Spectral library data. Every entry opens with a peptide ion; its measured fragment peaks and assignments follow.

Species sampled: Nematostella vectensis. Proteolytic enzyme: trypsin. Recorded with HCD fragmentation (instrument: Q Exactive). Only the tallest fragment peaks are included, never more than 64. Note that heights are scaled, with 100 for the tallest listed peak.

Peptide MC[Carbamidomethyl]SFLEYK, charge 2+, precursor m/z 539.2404
84.045/10.0 E-H2O immonium
84.081/16.7 K-NH3 immonium
86.061/5.8
86.097/100.0 L/I immonium
101.071/11.5
102.055/6.3 E immonium
104.053/98.9 M immonium
106.050/7.0
110.072/12.3
120.081/17.1 F immonium
129.102/38.5 y1-H2O+
130.087/9.2 y1-NH3+
131.082/4.8
133.043/9.3 C(cam) immonium
136.076/17.5 Y immonium
143.118/6.4
147.113/23.2 y1+
149.074/53.0
159.092/8.7
171.113/4.5
172.072/5.0
175.090/6.1
175.119/12.7
177.087/7.2
187.108/5.2
197.129/5.2
198.087/15.5
199.181/14.5
201.123/6.0
216.098/43.4
229.118/4.9
230.113/12.9
235.108/8.5 internal SF
243.134/6.8 internal LE
264.083/7.3 a2+
275.052/6.5
288.099/3.9
289.096/6.2
292.079/11.0 b2+
310.176/35.5 y2+
315.166/4.6
333.193/4.5
348.192/6.5 internal SFL
352.719/4.4
382.210/6.8
388.166/4.6
395.138/6.7 internal C[Carbamidomethyl]SF
404.231/4.5
421.210/8.7 y3-H2O+
431.227/7.0
439.219/10.3 y3+
462.278/10.1
477.235/4.8 internal SFLE
552.303/11.2 y4+
558.270/6.9
567.295/4.6
694.372/6.3
699.374/7.1 y5+
704.432/6.2
763.416/19.2
786.401/28.7 y6+
791.464/5.2
946.441/14.0 y7+
947.432/5.4
Assignment confidence: 0.99

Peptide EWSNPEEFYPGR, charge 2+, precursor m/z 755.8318
110.071/19.9
120.081/17.1 F immonium
129.102/18.2
130.065/61.8
132.081/9.6
136.075/17.2 Y immonium
144.076/13.1
147.112/11.2
157.061/26.8
158.097/5.0
159.092/37.9 W immonium
159.113/5.0
169.134/25.2
172.072/62.7
175.119/17.4 y1+
187.086/5.2
197.129/20.3
199.108/5.3 internal PE-CO
202.082/12.2 internal SN
212.102/21.3 internal NP
227.103/12.9 internal PE
230.128/12.9
232.140/5.0 y2+
249.160/10.9
253.129/8.8
254.113/19.8
270.123/21.0
271.140/65.2
280.107/11.1
288.134/34.0 a2+
298.118/49.6 b2-H2O+
316.129/14.5 b2+
329.193/64.3 y3+
341.218/4.8
342.201/4.7
356.145/13.8 internal PEE
385.150/13.1 b3-H2O+
398.240/39.5
436.161/11.4
488.729/8.2 y8-H2O++
492.258/31.7 y4+
497.736/21.7 y8++
624.314/9.5
639.327/32.1 y5+
640.315/7.9
663.302/14.0
666.009/8.1
768.359/22.3 y6+
768.901/4.8
769.382/10.1
826.415/7.7
867.412/4.5
897.396/9.8 y7+
899.950/25.5
949.971/7.8
966.475/14.2
989.993/12.3
994.462/100.0 y8+
998.011/55.0
1014.509/13.0
1057.547/4.6
1108.492/14.5 y9+
1195.538/34.9 y10+
1253.615/12.3
Assignment confidence: 0.99

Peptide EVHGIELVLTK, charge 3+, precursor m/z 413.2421
86.097/100.0 L/I immonium
102.055/11.8 a1+
110.071/9.5 H immonium
120.081/40.2
129.102/28.9 y1-H2O+
130.050/4.2
130.065/4.4
130.086/19.0 y1-NH3+
132.081/8.8
132.102/5.8
136.075/14.1
143.045/5.8
143.118/14.8
147.113/38.8 y1+
159.091/8.8
170.060/4.8
173.129/11.3
185.164/6.2 internal LV-CO
187.086/7.1
187.144/3.8 internal LT-CO
191.118/9.9
197.128/4.3 internal LT-H2O
201.124/6.6 a2+
213.159/6.1 internal LV
215.139/4.7 internal LT
219.113/4.5
230.151/5.7 y2-H2O+
245.642/7.0
246.181/18.9
248.160/22.0 y2+
251.150/4.9
274.119/21.8
279.098/3.8
284.104/5.1
300.193/7.3
302.114/6.2
310.177/4.8
348.166/3.8 b3-H2O+
357.225/17.4
361.245/24.1 y3+
404.210/5.7
405.190/5.2 b4-H2O+
436.221/4.6
442.313/10.7
454.230/24.4
460.313/14.1 y4+
470.308/30.5
490.281/6.7
492.237/5.8
518.272/12.1 b5-H2O+
524.273/19.6
536.281/3.8 b5+
567.314/4.3
573.396/5.0 y5+
583.390/7.6
607.265/10.9
647.316/13.0 b6-H2O+
652.418/8.0
654.345/13.7
665.325/9.5 b6+
670.423/5.7
678.301/8.5
760.397/4.1 b7-H2O+
778.406/4.1 b7+
Assignment confidence: 0.99

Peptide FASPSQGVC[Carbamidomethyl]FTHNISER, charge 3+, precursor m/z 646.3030
141.066/19.3
157.097/24.4 internal GV
169.061/25.6
171.077/11.5
173.128/29.8 internal IS-CO
175.119/21.2 y1+
185.093/25.0 internal SP
186.087/94.8 internal QG
191.118/66.8 a2+
200.139/18.9
201.124/13.5 internal IS
216.098/11.7 internal SQ
219.081/14.0
219.113/64.2 b2+
234.145/9.7
254.114/10.8
272.170/11.6
295.140/12.1 internal PSQ-H2O
306.145/18.5 b3+
313.151/10.3 internal PSQ
341.219/15.0
378.192/11.3 y6++
379.240/26.9
391.193/24.8 y3+
419.239/14.4
452.190/10.8
504.281/15.5 y4+
544.591/58.0 y14+++
546.639/13.9
547.340/14.6
565.276/17.3
567.598/28.4
573.603/16.1 y15+++
582.266/30.9 y9++
584.330/30.7
618.322/31.3 y5+
629.382/14.4
631.800/9.7 y10++
640.348/11.5
640.683/17.1
660.312/51.2 y11++
697.910/30.6
715.337/15.4 y12-H2O++
715.830/33.8 y12-NH3++
724.341/21.2 y12++
733.426/30.7
755.380/26.1 y6+
757.473/66.2
767.857/59.1 y13++
790.940/13.7
816.381/62.2 y14++
819.450/100.0
824.441/14.7
856.426/28.1 y7+
859.897/39.7 y15++
875.993/34.8
938.499/11.3
1003.498/13.3 y8+
1073.626/22.5
1089.574/9.9
1163.528/33.4 y9+
1186.711/16.1
1257.754/11.9
1319.622/17.1 y11+
Assignment confidence: 0.99